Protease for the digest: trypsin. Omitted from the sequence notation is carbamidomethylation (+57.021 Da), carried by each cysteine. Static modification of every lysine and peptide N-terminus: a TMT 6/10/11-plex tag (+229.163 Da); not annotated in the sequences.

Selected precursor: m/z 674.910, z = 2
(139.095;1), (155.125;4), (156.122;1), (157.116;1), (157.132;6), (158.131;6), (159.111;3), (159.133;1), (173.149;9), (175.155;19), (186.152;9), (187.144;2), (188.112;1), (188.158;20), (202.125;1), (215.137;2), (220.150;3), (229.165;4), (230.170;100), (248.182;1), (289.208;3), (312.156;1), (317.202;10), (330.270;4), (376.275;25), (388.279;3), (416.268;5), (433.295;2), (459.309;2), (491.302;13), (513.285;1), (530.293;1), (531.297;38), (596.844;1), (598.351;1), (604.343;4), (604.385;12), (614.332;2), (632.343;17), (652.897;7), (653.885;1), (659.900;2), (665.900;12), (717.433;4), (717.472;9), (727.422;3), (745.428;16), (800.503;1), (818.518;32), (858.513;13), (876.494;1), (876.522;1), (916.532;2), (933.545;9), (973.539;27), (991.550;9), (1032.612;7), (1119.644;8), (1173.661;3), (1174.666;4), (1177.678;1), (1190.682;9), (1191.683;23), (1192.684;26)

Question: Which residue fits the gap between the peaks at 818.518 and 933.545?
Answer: Here the gap is 115.027, a match for aspartate (D) with its residue mass of 115.027.

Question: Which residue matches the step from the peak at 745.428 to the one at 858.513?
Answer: Delta = 113.085; match: leucine or isoleucine (L/I) (residue mass 113.084).

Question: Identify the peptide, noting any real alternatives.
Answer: SVDTLLDK
Posterior probability: 99%

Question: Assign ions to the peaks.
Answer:
376.275	y1
491.302	y2
604.385	y3
717.472	y4
818.518	y5
933.545	y6
1032.612	y7
317.202	b1
416.268	b2
531.297	b3
632.343	b4
745.428	b5
858.513	b6
973.539	b7
800.503	y5-H2O
513.285	b3-H2O
614.332	b4-H2O
727.422	b5-H2O
289.208	a1
388.279	a2
717.433	a5
665.900	p-H2O^2
187.144	TL-CO internal
215.137	TL internal
230.170	cleaved tag

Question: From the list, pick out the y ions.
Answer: y1, y2, y3, y4, y5, y6 and y7.